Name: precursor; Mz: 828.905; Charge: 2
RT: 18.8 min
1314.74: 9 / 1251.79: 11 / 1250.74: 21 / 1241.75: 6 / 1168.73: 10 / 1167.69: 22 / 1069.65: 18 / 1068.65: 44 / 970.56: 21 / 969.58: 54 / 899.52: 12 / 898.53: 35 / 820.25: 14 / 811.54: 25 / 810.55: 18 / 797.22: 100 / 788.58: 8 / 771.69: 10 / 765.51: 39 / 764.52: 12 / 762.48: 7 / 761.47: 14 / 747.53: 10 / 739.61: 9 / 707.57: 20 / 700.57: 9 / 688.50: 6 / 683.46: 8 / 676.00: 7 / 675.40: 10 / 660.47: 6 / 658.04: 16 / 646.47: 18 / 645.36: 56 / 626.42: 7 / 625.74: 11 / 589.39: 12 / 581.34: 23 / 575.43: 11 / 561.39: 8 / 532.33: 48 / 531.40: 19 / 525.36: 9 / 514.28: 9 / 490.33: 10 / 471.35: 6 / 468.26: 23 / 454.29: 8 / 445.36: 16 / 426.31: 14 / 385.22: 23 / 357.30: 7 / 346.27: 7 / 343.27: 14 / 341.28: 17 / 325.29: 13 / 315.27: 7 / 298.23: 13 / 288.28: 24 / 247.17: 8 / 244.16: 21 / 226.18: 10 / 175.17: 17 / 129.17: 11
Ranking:
1. DKVM[Oxidation]VVAHDDNIER (0.99)
Mods: oxidation on M4; Calculated monoisotopic mass: 1655.7937 Da; Share of listed intensity explained: 43%; Residues whose order the peaks leave open: N11-E13
Marked peaks: 175.17: y1, 226.18: b2-H2O, 244.16: b2, 315.27: a3, 325.29: b3-H2O, 343.27: b3, 490.33: b4, 514.28: y4-NH3, 531.40: y4, 561.39: a5, 589.39: b5, 646.47: y5, 658.04: y11^2, 660.47: a6, 688.50: b6, 707.57: y12^2, 761.47: y6, 762.48: y6+i, 771.69: y13^2, 820.25: precursor-H2O^2, 898.53: y7, 899.52: y7+i, 969.58: y8, 970.56: y8+i, 1068.65: y9, 1069.65: y9+i, 1167.69: y10, 1168.73: y10+i, 1314.74: y11

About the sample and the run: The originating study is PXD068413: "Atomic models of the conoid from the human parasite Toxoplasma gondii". Derived from Toxoplasma gondii. The peptides result from digestion with trypsin. Source instrument: Orbitrap Eclipse. Expect fragment mass errors of up to 0.5 m/z.